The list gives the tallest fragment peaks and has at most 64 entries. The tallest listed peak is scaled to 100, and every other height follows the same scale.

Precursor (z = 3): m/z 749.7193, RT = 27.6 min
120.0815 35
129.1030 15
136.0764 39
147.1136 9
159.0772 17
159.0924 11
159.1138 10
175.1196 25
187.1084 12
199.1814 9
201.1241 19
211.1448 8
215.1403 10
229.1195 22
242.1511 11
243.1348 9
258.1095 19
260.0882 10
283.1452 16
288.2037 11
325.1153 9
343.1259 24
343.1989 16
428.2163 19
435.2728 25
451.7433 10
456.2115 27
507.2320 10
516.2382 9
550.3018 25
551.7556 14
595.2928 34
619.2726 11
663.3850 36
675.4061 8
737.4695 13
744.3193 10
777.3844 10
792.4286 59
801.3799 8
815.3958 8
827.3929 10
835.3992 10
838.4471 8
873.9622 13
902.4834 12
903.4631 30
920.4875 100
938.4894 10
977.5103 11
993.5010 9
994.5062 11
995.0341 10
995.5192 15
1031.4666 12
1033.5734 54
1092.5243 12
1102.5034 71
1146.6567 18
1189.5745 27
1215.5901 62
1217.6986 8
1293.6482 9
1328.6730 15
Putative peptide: K[+27.9949]ADLETNTEALIQELDFLR, unlikely; or [+27.9949]-KADLETNTEALIQELDFLR, unlikely
These differ only in where the modification sits.
Precursor neutral mass: 2246.136 Da
Fragment ions (first sequence): y1 at 175.12, y2 at 288.20, y3 at 435.27, y4 at 550.30, y5 at 663.39, y6 at 792.43, y7 at 920.49, y8 at 1033.57, y9 at 1146.66, y10 at 1217.70, y7-H2O at 902.48, y7-NH3 at 903.46, y7-H2O^2+ at 451.74, b9-NH3^2+ at 507.23, a1 at 129.10, Imm-F at 120.08

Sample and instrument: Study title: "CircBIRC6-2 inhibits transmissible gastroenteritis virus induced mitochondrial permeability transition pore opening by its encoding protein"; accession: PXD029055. The sample under study is from Sus scrofa domesticus. The sample: strain: IPEC-J2; material: cells; genotype: overexpression of Flag-BIRC6-236aa; treatment: TGEV infection; dose: 1 MOI; time: 12 h after infection; extract: IgG control immunoprecipitate. Cleaved with trypsin. Spectra from Orbitrap Fusion Lumos, fragmentation method HCD.